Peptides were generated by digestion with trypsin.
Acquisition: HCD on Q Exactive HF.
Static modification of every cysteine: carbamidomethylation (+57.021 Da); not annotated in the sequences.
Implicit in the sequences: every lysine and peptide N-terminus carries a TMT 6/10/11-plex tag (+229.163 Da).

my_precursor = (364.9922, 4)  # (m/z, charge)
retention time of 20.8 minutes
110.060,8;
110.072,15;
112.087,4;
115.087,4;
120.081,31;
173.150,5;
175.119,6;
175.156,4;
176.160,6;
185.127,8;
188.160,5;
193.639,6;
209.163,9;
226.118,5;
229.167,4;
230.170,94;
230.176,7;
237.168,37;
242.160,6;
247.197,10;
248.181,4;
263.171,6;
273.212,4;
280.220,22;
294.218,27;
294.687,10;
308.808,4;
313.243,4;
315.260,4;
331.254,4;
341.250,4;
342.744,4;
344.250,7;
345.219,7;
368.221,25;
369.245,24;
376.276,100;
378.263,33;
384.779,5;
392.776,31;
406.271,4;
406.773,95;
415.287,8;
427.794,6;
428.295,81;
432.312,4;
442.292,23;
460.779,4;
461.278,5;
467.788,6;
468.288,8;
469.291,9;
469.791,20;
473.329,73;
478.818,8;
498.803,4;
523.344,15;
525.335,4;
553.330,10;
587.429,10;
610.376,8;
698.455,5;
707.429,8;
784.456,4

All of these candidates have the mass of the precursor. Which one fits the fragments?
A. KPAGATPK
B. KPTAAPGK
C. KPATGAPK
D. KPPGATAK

Result: A, KPAGATPK. Per candidate, the matched b and y ions number 9 for A, 4 for B, 7 for C and 4 for D.

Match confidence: 0.99
Ion assignments: {"226.118": "internal PAG", "230.170": "intact tag", "237.168": "y2 2+", "294.218": "b1 2+", "342.744": "b2 2+", "376.276": "y1", "378.263": "b3 2+", "406.773": "b4 2+", "442.292": "b5 2+", "473.329": "y2", "587.429": "b1"}